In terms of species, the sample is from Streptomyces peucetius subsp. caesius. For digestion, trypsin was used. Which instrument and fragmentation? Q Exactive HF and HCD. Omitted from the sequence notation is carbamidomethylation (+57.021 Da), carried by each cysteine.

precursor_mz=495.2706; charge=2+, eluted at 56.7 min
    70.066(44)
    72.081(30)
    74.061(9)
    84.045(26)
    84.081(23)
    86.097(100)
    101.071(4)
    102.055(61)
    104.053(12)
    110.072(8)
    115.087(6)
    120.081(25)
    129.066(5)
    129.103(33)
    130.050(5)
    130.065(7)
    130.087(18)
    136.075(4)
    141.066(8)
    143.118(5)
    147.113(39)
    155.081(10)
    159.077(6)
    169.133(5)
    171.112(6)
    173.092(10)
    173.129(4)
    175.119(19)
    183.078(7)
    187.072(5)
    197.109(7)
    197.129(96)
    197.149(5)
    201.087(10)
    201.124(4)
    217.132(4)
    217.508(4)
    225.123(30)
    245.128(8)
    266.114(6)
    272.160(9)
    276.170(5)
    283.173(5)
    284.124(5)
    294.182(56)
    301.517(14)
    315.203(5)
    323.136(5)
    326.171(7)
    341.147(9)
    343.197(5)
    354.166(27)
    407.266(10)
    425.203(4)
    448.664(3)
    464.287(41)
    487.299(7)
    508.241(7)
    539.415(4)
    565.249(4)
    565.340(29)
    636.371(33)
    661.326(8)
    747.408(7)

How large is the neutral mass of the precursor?
988.527 Da [(m/z − 1.00728) × 2].

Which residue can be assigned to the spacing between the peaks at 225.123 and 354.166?
Gap of 129.043 observed, consistent with residue mass 129.043 for glutamate (E).

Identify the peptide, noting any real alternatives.
[Gln->pyro-Glu]-QLEATGLFK, very strong, 99%

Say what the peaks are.
| m/z | ion |
|---|---|
| 86.097 | imm L/I |
| 197.129 | a2 |
| 102.055 | imm E |
| 294.182 | y2 |
| 464.287 | y4 |
| 147.113 | y1 |
| 636.371 | y6 |
| 129.103 | y1-H2O |
| 225.123 | b2 |
| 565.340 | y5 |
| 354.166 | b3 |
| 84.045 | a1 |
| 120.081 | imm F |
| 84.081 | imm K-NH3 |
| 130.087 | y1-NH3 |
| 155.081 | internal AT-H2O |
| 407.266 | y3 |
| 173.092 | internal AT |
| 201.087 | internal EA |
| 272.160 | internal TGL |
| 74.061 | imm T |
| 141.066 | internal TG-H2O |
| 747.408 | y7-H2O |
| 326.171 | a3 |
| 508.241 | b5-H2O |
| 183.078 | internal EA-H2O |
| 171.112 | internal GL |
| 159.077 | internal TG |
| 143.118 | internal GL-CO |
| 276.170 | y2-H2O |
| 283.173 | y5^2+ |
| 343.197 | internal ATGL |
| 425.203 | b4 |
| 101.071 | imm Q |